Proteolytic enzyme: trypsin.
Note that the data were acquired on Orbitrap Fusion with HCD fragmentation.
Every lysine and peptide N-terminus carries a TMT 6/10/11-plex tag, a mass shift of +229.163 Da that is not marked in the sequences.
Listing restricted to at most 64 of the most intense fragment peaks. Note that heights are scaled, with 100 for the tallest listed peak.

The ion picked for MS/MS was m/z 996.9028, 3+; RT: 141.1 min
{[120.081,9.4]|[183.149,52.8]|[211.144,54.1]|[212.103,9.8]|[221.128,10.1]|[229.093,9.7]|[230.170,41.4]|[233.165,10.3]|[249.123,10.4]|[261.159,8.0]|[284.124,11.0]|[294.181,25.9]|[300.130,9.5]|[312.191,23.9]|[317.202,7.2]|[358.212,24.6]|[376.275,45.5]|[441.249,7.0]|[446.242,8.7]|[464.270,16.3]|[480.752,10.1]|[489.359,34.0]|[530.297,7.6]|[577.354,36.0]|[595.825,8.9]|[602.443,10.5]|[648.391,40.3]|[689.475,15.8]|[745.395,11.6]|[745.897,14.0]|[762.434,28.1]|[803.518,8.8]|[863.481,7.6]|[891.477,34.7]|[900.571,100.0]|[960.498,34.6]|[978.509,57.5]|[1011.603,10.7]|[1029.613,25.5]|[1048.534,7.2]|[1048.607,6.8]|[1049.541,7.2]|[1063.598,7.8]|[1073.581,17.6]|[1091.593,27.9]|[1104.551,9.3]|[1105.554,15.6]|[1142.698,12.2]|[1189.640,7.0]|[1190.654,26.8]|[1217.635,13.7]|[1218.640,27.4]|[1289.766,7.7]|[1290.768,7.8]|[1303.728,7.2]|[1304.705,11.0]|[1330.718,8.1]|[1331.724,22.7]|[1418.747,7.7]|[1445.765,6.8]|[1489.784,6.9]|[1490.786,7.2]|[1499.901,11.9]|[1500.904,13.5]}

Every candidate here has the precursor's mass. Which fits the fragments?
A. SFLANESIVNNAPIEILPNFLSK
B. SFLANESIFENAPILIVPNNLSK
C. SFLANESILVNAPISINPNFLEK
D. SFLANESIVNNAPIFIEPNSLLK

D, that is, SFLANESIVNNAPIFIEPNSLLK. Matched b and y ions by option: 15 for A, 9 for B, 10 for C and 22 for D.

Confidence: 99%
Fragment assignments:
* 900.571 = y6
* 978.509 = b7
* 211.144 = int. PI
* 183.149 = int. PI-28
* 376.275 = y1
* 230.170 = cleaved tag
* 648.391 = b4
* 577.354 = b3
* 891.477 = b6
* 960.498 = b7-18
* 489.359 = y2
* 762.434 = b5
* 1091.593 = b8
* 1190.654 = b9
* 1029.613 = y7
* 358.212 = int. PIF
* 1073.581 = b8-18
* 464.270 = b2
* 689.475 = y4
* 1500.904 = y11 13C
* 1142.698 = y8
* 1499.901 = y11
* 1304.705 = b10
* 1011.603 = y7-18
* 602.443 = y3
* 233.165 = int. FL-28
* 212.103 = int. PN
* 229.093 = int. NN
* 300.130 = int. NNA
* 120.081 = immonium F
* 803.518 = y5
* 446.242 = int. FLAN
* 261.159 = int. FL
* 1290.768 = y9 13C
* 1063.598 = a8
* 1418.747 = b11
* 1289.766 = y9
* 863.481 = a6
* 1490.786 = b12 13C
* 317.202 = b1
* 441.249 = int. IVNN
* 1489.784 = b12